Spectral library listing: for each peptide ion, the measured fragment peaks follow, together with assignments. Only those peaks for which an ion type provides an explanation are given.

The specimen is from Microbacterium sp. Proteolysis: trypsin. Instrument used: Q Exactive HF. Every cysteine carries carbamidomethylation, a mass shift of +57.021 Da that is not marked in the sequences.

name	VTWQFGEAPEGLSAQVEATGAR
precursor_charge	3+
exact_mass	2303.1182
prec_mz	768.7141
               peak_mz Relative intensity (%)                    Ion
                158.09                      6                 y1-NH3
                159.08                     17            internal SA
                159.09                     52                  imm W
                171.11                     13            internal GL
                175.12                     30                     y1
                183.11                     10                 b2-H2O
                187.07                      8            internal GE
                199.11                     11         internal PE-CO
                200.10                     14            internal AQ
                201.12                     15                     b2
                227.10                     29            internal PE
                258.11                      7           internal GEA
                284.12                     46           internal PEG
                287.13                     11           internal SAQ
                300.16                      8           internal EGL
                301.15                      7          internal ATGA
                303.18                     21                     y3
                315.14                     34            internal WQ
                355.16                      6          internal GEAP
                387.20                      6                     b3
                397.21                     11          internal PEGL
                404.23                     29                     y4
                416.19                     10           internal TWQ
                475.26                     51                     y5
                515.26                      9                     b4
                586.30                      9                 y6-H2O
                604.31                    100                     y6
                644.32                      7                 b5-H2O
                662.33                      9                     b5
                703.37                     87                     y7
                813.42                      9                 y8-H2O
                814.41                     20                 y8-NH3
                831.43                     60                     y8
                848.40                     11                     b7
                901.42                     13                 b8-H2O
                902.47                     49                     y9
                919.43                     25                     b8
                971.50                      6                y10-H2O
                972.48                      7                y10-NH3
                989.50                     66                    y10
               1159.61                     13                    y12
               1202.55                     13                    b11
               1385.69                      9                    y14
Conf.: firm

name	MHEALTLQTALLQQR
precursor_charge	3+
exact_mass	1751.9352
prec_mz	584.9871
               peak_mz Relative intensity (%)                    Ion
                145.10                      7         internal TA-CO
                157.13                     23         internal AL-CO
                158.09                      8                 y1-NH3
                173.09                     20            internal TA
                175.12                    100                     y1
                185.13                      7            internal AL
                201.09                      8            internal EA
                214.16                     11         internal LQ-CO
                242.15                     11            internal LQ
                269.10                     49                     b2
                303.18                     22                     y2
                398.15                     29                     b3
                431.24                     53                     y3
                469.19                     11                     b4
                544.32                    100                     y4
                554.27                      8                     a5
                582.27                     24                     b5
                657.40                     92                     y5
                665.31                     55                 b6-H2O
                683.32                     56                     b6
                728.44                     47                     y6
                778.39                     35                 b7-H2O
                796.40                      8                     b7
                829.49                     62                     y7
                939.54                      7                 y8-H2O
                957.54                      8                     y8
Conf.: firm

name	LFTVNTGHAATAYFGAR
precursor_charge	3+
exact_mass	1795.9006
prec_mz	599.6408
               peak_mz Relative intensity (%)                    Ion
                129.11                      2                  imm R
                136.08                      8                  imm Y
                158.09                      4                 y1-NH3
                167.09                      3         internal GH-CO
                173.13                     30         internal TV-CO
                175.12                     14                     y1
                183.11                      4        internal TV-H2O
                188.10                      2         internal NT-CO
                195.09                      5            internal GH
                198.09                      2        internal NT-H2O
                201.12                     10            internal TV
                209.10                      7            internal HA
                216.10                      8            internal NT
                221.13                      5         internal FT-CO
                231.11                      4        internal FT-H2O
                233.16                    100                     a2
                249.12                      7            internal FT
                261.16                     28                     b2
                266.12                      3           internal GHA
                278.12                      2       internal TGH-H2O
                286.15                      4                 y3-NH3
                296.14                      3           internal TGH
                303.18                     10                     y3
                315.17                      6           internal TVN
                344.20                      7                 b3-H2O
                362.21                      6                     b3
                367.17                      3          internal TGHA
                382.18                      5           internal AYF
                410.18                      4          internal NTGH
                433.22                      4                 y4-NH3
                450.25                     13                     y4
                532.77                      2                  y10++
                611.80                      2                  y12++
                613.31                     14                     y5
                668.82                      5                  y13++
                684.34                     16                     y6
                768.88                      6                  y15++
                785.39                     30                     y7
                856.43                     45                     y8
                927.47                     54                     y9
               1064.53                     15                    y10
               1121.55                     21                    y11
               1222.59                      8                    y12
               1336.64                      7                    y13
Conf.: firm